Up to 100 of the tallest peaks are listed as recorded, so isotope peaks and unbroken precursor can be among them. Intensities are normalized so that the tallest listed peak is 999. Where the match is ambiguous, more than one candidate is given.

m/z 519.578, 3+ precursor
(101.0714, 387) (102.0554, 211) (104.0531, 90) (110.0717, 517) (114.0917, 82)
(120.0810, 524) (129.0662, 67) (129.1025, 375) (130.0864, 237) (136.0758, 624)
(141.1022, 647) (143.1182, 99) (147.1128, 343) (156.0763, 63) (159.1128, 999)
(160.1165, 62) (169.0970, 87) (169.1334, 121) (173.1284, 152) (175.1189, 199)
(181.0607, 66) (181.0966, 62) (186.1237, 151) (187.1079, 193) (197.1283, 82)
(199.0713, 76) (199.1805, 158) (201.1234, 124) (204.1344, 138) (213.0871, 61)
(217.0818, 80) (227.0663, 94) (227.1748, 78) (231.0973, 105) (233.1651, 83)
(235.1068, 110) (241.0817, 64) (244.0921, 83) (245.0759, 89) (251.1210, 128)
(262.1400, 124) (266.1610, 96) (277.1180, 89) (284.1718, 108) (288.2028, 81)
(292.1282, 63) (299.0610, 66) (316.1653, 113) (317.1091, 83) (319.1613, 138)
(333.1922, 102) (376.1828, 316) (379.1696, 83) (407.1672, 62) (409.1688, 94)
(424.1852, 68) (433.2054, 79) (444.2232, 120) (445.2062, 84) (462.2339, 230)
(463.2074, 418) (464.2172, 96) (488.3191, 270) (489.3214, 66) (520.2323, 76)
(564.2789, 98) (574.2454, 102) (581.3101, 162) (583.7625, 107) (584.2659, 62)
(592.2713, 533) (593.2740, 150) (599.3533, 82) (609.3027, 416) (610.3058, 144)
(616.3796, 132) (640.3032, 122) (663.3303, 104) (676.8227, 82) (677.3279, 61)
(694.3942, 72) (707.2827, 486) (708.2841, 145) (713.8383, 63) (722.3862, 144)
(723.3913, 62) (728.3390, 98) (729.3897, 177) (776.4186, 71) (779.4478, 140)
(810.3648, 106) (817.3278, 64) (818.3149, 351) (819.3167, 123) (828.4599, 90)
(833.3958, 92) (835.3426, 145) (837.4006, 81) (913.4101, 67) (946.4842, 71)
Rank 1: (cam)-KFEFIQDESGGDK
Assignment confidence: moderate
Also possible: K(cam)FEFIQDESGGDK - very weak
Measured neutral mass: 1555.712 Da
Peak identities for the first candidate: 101.0714: imm(Q) | 102.0554: imm(E) | 120.0810: imm(F) | 129.1025: y1-18 | 130.0864: y1-17 | 147.1128: y1 | 186.1237: b1 | 262.1400: y2 | 316.1653: b2-17 | 317.1091: SGGD internal | 319.1613: y3 | 333.1922: b2 | 376.1828: y4 | 409.1688: y8-18^2+ | 424.1852: FEF internal | 444.2232: b3-18 | 445.2062: b3-17 | 462.2339: b3 | 574.2454: y6-18 | 581.3101: a4 | 592.2713: b4-17 | 593.2740: b4-17 iso1 | 609.3027: b4 | 610.3058: b4 iso1 | 694.3942: a5 | 707.2827: y7 | 708.2841: y7 iso1 | 722.3862: b5 | 723.3913: b5 iso1 | 817.3278: y8-18 | 818.3149: y8-17 | 819.3167: y8-17 iso1 | 835.3426: y8

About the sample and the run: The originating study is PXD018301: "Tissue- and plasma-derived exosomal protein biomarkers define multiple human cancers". The study covers Homo sapiens and Mus musculus. Experimental condition: strain: 4T1 (breast cancer cell line); material: exosomes from cell culture supernatant; extract: sequential ultracentrifugation, tryptic digest. Proteins were proteolysed with trypsin. Fragmented by HCD.